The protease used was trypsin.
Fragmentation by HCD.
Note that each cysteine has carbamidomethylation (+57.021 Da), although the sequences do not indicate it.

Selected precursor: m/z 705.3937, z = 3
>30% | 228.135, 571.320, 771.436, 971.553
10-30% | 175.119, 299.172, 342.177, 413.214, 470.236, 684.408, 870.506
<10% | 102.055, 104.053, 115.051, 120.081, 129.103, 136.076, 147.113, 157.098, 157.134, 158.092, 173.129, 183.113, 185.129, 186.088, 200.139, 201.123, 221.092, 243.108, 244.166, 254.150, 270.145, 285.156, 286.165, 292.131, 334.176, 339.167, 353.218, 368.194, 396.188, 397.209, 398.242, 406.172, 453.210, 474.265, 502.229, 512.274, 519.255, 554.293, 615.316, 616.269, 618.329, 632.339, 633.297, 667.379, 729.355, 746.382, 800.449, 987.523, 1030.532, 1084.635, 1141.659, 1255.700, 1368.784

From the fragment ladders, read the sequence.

Precursor m/z 705.3937, charge 3+, neutral mass 2113.159 Da.

y ions read from the C-terminal end; the starting point is water plus a proton (19.018):
y1 175.119: +156.101 = R
y ion 474.265: +299.146 = a gap (could be L/I + W, in either order)
y ion 571.320: +97.055 = P
y ion 684.408: +113.088 = L/I
y ion 771.436: +87.028 = S
y ion 870.506: +99.070 = V
y ion 971.553: +101.047 = T
y ion 1084.635: +113.082 = L/I
y ion 1141.659: +57.024 = G
y ion 1255.700: +114.041 = N
y ion 1368.784: +113.084 = L/I
Last y ion to whole peptide (MH+): 745.38 = a gap that this step does not resolve

b ions in order from the N-terminus, measured from a proton (1.007):
b ion 115.051: +114.044 = tentatively N, or G + G
b ion 228.135: +113.084 = L/I
b ion 342.177: +114.042 = N
b ion 413.214: +71.037 = A
b ion 470.236: +57.022 = G
b ion 633.297: +163.061 = Y
b ion 746.382: +113.085 = L/I
b ion 1030.532: +284.150 = a gap (could be Q + R, in either order)

Result: [114.044]LNAGYLLNGLTVSLP[299.146]R, incomplete where a mass is shown. Leu and Ile weigh the same, so both are written L.

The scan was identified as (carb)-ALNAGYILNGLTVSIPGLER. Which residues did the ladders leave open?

- (carb)-A: calculated 114.043, observed 114.044
- GLE: calculated 299.148, observed 299.146
Peptide mass: 2113.153 Da (calculated).

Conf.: very high, 99%
Fragment matches: imm E (102.06); b1 (115.05); imm Y (136.08); y1-NH3 (158.09); internal-TV-CO (173.13); y1 (175.12); internal-TV-H2O (183.11); internal-NA (186.09); a2 (200.14); internal-TV (201.12); internal-GY (221.09); b2 (228.14); internal-NAG (243.11); internal-LNG (285.16); y5²⁺ (286.17); internal-AGY (292.13); internal-LNA (299.17); internal-GYI (334.18); b3 (342.18); b4-NH3 (396.19); internal-PGLE (397.21); internal-ILNG (398.24); internal-NAGY (406.17); b4 (413.21); b5-NH3 (453.21); b5 (470.24); y4 (474.27); y5-NH3 (554.29); y5 (571.32); b6-NH3 (616.27); b6 (633.30); y6-NH3 (667.38); y6 (684.41); b7-NH3 (729.36); b7 (746.38); y7 (771.44); y8 (870.51); y9 (971.55); b10 (1030.53); y10 (1084.64); y11 (1141.66); y12 (1255.70); y13 (1368.78)